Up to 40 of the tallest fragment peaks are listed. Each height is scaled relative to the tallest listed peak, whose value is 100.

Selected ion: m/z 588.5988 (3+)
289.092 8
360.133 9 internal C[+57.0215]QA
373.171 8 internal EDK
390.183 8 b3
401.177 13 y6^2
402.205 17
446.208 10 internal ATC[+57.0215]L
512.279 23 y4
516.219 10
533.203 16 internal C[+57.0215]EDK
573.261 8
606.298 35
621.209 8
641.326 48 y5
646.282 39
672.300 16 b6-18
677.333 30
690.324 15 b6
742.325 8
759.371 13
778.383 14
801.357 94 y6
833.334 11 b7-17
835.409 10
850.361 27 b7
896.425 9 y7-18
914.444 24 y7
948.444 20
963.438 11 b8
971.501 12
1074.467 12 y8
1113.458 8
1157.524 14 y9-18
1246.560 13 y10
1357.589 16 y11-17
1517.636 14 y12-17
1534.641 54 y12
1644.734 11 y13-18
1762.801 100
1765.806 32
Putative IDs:
1. TKC[+57.0215]QATC[+57.0215]LC[+57.0215]EDKIH (99%)
Molecular formula: C70H118N22O25S3; Monoisotopic mass: 1762.7801 Da; Matched intensity: 56%; Bond coverage: 8 of 13; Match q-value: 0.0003; Protein match: Cysteine-rich secretory protein 2 (Crisp2, P16563); Location: 230-243; Observed mass: 1762.775 Da; Stretches of unproven order: T1-K2, A5-T6, D11-H14

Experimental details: The sample was prepared from Mus musculus. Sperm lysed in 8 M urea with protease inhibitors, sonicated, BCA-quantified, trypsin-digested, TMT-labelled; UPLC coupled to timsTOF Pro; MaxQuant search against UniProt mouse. The proteins had been digested by trypsin. The instrument used was timsTOF Pro. Where isotope peaks gave a fragment's charge, it was converted to its singly charged m/z.